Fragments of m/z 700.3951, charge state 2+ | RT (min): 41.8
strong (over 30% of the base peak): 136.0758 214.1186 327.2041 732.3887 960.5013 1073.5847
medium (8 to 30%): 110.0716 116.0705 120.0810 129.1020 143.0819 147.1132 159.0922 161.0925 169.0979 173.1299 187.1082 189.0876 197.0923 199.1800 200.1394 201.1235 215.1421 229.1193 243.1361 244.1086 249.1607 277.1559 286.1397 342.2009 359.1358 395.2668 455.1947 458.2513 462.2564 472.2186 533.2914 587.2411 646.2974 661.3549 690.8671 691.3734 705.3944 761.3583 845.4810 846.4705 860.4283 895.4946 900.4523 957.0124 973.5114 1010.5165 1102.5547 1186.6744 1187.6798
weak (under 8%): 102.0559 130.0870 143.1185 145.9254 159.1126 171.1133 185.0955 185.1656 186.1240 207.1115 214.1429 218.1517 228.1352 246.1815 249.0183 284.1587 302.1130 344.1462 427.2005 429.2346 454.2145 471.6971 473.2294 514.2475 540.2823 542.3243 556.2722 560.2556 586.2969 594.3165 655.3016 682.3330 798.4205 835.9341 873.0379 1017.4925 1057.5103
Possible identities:
  VNLIDIAQASLDK (confident)
Modifications: none | Chemical formula: C61H106N16O21 | Theoretical neutral mass: 1398.7718 Da | Source protein: 3-hydroxybutyryl-CoA dehydrogenase (Celly_3277, F0RF77) | Protein positions: 27-39 | Protein's organism: Cellulophaga lytica
Fragment annotation:
| m/z | ion |
|---|---|
| 214.12 | b2 |
| 960.50 | y9 |
| 327.20 | b3 |
| 1073.58 | y10 |
| 732.39 | y7 |
| 129.10 | y1-H2O |
| 845.48 | y8 |
| 1187.68 | y11+i |
| 533.29 | y5 |
| 1186.67 | y11 |
| 147.11 | y1 |
| 197.09 | b2-NH3 |
| 462.26 | y4 |
| 661.35 | y6 |
| 342.20 | internal LID |
| 130.09 | y1-NH3 |
| 186.12 | a2 |

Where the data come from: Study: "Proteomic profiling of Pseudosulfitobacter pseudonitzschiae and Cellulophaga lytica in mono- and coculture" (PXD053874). Organisms in this study: Cellulophaga lytica and Pseudosulfitobacter pseudonitzschiae. Sample details: material: cells from agar colonies; medium: RMAR agar (1.2% agar). Digestion protease: trypsin. Data were collected with HCD fragmentation on Orbitrap Exploris 480.